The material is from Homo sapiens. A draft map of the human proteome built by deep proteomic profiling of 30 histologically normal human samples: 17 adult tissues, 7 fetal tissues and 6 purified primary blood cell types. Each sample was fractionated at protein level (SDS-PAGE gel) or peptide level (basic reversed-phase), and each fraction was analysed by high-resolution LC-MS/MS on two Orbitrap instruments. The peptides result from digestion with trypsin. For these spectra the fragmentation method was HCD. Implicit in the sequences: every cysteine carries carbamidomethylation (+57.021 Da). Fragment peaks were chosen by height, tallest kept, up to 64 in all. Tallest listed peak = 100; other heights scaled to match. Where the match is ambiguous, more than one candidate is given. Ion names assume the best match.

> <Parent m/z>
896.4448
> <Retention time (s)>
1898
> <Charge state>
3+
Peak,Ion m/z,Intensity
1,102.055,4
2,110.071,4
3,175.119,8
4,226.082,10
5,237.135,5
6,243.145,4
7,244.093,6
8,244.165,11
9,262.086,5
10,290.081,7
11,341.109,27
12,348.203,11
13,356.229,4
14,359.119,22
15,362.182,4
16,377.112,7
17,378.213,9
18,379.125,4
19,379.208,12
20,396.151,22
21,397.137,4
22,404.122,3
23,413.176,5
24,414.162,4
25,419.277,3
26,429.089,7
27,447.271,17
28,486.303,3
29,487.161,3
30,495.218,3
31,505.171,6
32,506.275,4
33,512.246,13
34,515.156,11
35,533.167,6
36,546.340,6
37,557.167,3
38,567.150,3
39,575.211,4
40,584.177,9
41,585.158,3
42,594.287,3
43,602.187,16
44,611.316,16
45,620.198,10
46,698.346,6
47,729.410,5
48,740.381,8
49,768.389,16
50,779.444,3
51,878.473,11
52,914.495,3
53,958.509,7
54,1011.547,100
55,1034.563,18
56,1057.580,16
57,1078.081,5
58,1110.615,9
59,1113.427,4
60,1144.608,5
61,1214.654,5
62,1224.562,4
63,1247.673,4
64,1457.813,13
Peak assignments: 244.165 (y2), 486.303 (y4), 914.495 (y8), 1011.547 (y9), 506.275 (y9 2+), 1110.615 (y10), 1247.673 (y11), 1457.813 (y13), 729.410 (y13 2+), 1034.563 (y19 2+), 1078.081 (y20 2+), 533.167 (b4), 620.198 (b5), 515.156 (b4-H2O), 602.187 (b5-H2O), 1113.427 (b10-H2O), 505.171 (a4), 348.203 (internal PIH), 413.176 (internal PSNN), 447.271 (internal VPIH), 512.246 (internal PSNNV), 611.316 (internal PSNNVV), 102.055 (imm E), 110.071 (imm H)
Best hit: (carb)-ENDMSPSNNVVPIHVPPTTENKPK (90%)
Chemical formula: C114H183N33O40S; Mass error: +3.9 ppm; Bonds covered: 9 of 23; From protein: Ras-related protein Rab-11A (RAB11A, P62491); Species: Homo sapiens